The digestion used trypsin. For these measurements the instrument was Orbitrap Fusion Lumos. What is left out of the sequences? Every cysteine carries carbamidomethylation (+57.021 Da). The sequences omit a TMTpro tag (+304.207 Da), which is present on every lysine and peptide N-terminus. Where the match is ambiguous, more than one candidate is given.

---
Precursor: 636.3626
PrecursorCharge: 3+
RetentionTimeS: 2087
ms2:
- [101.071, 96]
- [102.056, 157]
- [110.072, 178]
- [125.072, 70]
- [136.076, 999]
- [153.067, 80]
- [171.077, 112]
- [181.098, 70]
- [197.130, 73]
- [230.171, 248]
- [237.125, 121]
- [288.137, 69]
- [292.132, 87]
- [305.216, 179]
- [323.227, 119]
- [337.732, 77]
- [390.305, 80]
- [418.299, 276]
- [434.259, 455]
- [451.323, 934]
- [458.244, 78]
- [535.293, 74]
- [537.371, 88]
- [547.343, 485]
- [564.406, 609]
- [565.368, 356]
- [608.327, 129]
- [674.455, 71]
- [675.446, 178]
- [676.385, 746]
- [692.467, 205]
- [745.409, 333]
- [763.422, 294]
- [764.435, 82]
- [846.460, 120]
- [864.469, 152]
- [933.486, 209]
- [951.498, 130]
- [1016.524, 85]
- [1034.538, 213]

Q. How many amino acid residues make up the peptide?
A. Its length is 11 residues.

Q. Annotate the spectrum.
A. 101.071: Q immonium, 102.056: E immonium, 136.076: Y immonium, 292.132: int. YQ, 305.216: intact tag, 434.259: b1, 451.323: y1, 547.343: b2, 564.406: y2, 674.455: y3-H2O, 675.446: y3-NH3, 676.385: b3, 692.467: y3, 745.409: b4-H2O, 763.422: b4, 846.460: b5-H2O, 864.469: b5, 933.486: b6-H2O, 951.498: b6, 1034.538: b7-H2O

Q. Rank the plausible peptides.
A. EIESTSTYQLK
How sure: very strong, 99%
Runners-up: none

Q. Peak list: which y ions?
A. y1, y2 and y3.

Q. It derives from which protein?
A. Nitric oxide synthase 1 (Nos1, Q9Z0J4), residues 387 to 397; it is shared, with other genes numbering 1.